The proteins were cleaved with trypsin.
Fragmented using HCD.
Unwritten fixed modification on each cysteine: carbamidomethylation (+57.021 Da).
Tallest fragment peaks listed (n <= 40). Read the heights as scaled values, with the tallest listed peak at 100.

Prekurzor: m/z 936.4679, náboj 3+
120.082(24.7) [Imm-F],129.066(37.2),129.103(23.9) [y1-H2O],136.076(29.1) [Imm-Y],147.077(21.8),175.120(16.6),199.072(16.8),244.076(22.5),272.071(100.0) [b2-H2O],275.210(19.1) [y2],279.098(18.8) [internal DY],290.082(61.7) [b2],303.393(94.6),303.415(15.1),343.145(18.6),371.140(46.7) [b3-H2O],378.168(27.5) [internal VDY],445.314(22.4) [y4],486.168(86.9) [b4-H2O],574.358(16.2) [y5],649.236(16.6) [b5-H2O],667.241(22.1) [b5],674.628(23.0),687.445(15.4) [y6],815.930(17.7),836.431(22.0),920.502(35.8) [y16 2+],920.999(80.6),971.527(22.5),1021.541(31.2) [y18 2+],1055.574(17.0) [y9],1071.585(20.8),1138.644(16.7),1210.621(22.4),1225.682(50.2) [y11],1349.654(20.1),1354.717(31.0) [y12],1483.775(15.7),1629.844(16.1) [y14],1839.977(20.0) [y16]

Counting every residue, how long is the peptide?
Peptide length = 24 residues.

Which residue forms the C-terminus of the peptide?
K = lysine.

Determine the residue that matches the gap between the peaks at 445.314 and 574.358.
The spacing comes out at 129.044. That corresponds to glutamate (E), residue mass 129.043.

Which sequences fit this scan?
- ECVDYVTTPLFQEGLCAHLEGLKK: 99%

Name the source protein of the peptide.
Enoyl-CoA delta isomerase 1, mitochondrial (CG4592, Q6NN20), residues 262 to 285 (shared; other genes: 1).

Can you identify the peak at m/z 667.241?
That's b5 at m/z 667.241, in other words the first 5 residues (ECVDY), charge 1+.

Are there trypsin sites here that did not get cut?
Missed cleavage count: 1; located after K23.

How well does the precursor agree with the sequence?
The error is +5.3 ppm relative to the theoretical m/z of 936.4629.